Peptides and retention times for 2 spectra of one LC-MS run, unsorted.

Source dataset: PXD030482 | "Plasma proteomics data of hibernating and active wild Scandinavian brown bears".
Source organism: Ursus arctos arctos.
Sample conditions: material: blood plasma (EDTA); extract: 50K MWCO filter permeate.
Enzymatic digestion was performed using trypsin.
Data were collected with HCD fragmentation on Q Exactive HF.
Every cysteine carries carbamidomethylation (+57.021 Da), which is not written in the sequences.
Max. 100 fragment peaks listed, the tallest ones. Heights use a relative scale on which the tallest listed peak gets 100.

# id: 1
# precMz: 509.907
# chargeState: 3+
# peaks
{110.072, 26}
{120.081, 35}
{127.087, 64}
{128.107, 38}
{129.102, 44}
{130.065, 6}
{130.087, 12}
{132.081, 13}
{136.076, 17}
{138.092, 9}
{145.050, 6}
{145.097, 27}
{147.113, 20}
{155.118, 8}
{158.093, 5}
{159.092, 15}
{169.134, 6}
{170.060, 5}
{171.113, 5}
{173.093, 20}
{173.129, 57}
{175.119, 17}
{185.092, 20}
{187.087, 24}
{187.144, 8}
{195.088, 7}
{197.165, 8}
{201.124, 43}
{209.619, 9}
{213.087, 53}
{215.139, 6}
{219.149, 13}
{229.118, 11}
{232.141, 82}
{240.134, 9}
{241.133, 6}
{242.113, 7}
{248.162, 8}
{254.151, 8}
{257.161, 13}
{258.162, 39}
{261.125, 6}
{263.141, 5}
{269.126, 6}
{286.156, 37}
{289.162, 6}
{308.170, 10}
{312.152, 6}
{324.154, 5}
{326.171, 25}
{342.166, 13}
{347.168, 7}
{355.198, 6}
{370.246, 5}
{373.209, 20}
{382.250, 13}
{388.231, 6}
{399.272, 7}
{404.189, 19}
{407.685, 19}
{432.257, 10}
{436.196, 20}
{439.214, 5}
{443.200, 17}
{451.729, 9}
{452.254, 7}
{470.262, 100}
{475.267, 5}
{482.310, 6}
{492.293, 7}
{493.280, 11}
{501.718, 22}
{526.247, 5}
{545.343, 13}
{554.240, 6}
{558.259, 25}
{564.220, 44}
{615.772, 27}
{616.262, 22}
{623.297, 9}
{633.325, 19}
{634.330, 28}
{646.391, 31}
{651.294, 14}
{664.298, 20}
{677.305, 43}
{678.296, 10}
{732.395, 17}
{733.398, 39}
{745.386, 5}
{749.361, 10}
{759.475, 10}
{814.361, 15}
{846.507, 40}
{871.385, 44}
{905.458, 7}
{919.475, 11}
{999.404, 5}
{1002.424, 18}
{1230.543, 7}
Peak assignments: 175.119 y1 +R, 232.141 y2 +G, 347.168 y3 +N[+0.9840], 404.189 y4 +G, 564.220 y5 +C, 677.305 y6 +L, 814.361 y7 +H, 407.685 y7^2+, 871.385 y8 +G, 436.196 y8^2+, 1002.424 y9 +M, 501.718 y9^2+, 558.259 y10^2+ +L, 1230.543 y11 +D, 615.772 y11^2+, 664.298 y12^2+ +P, 443.200 y12^3+, 201.124 b2 +VT, 158.093 y1-NH3, 173.129 a2, 308.170 GHL internal, 326.171 PDL internal, 439.214 LMGH internal, 651.294 PDLMGH internal, 110.072 imm H
Peptide matches:
1. VTPDLMGHLCGN[+0.9840]GR, 99%
Retention time: 26.9 min

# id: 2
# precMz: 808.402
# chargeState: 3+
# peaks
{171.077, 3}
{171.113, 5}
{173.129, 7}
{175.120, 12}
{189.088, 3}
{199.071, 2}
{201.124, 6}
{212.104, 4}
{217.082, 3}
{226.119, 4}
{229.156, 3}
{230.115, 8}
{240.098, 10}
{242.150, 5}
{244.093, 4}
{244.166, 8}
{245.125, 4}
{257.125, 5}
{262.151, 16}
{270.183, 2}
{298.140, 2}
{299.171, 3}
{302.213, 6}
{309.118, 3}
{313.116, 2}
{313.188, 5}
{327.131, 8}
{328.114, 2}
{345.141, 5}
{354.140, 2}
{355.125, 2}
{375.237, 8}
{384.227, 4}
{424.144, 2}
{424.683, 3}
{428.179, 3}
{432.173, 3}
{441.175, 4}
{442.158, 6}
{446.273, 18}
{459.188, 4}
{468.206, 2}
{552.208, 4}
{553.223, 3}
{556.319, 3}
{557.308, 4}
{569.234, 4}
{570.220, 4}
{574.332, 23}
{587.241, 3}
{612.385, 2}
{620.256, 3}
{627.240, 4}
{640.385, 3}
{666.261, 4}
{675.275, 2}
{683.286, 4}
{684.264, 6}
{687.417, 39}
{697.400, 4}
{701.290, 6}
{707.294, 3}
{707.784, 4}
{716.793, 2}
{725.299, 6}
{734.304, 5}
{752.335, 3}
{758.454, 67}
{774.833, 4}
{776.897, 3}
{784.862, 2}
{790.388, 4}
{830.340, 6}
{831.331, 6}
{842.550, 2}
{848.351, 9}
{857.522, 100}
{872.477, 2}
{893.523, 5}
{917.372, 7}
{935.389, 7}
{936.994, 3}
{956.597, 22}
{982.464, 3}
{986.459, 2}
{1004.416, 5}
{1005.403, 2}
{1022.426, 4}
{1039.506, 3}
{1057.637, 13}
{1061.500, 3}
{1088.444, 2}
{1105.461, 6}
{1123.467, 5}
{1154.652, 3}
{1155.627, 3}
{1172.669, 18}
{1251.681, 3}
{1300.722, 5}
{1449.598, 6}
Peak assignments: 175.120 y1 +R, 262.151 y2 +S, 375.237 y3 +L, 446.273 y4 +A, 574.332 y5 +Q, 687.417 y6 +L, 758.454 y7 +A, 857.522 y8 +V, 956.597 y9 +V, 1057.637 y10 +T, 1172.669 y11 +D, 1300.722 y12 +Q, 257.125 b2 +QQ, 459.188 b4 +N[+0.9840]S, 587.241 b5 +Q, 701.290 b7 +GG, 848.351 b8 +F, 935.389 b9 +S, 1022.426 b10 +S, 1123.467 b11 +T, 245.125 y2-NH3, 556.319 y5-H2O, 557.308 y5-NH3, 1154.652 y11-H2O, 240.098 b2-NH3, 354.140 b3-H2O, 355.125 b3-NH3, 441.175 b4-H2O, 442.158 b4-NH3, 569.234 b5-H2O, 570.220 b5-NH3, 627.240 b6-NH3, 684.264 b7-NH3, 830.340 b8-H2O, 831.331 b8-NH3, 917.372 b9-H2O, 1004.416 b10-H2O, 1005.403 b10-NH3, 1105.461 b11-H2O, 1449.598 b14-H2O, 171.077 ST-H2O internal, 171.113 VA internal, 173.129 TV-CO internal, 189.088 ST internal, 199.071 DT-H2O internal, 201.124 TV internal, 212.104 TQ-H2O internal, 217.082 DT internal, 230.115 TQ internal, 242.150 LQ internal, 244.093 QN[+0.9840] internal, 270.183 VVA internal, 313.188 ALQ internal, 327.131 TQD-H2O internal, 345.141 TQD internal, 384.227 ALQA internal, 432.173 STQD internal
Peptide matches:
1. QQN[+0.9840]SQGGFSSTQDTVVALQALSR, 95%
Retention time: 35.5 min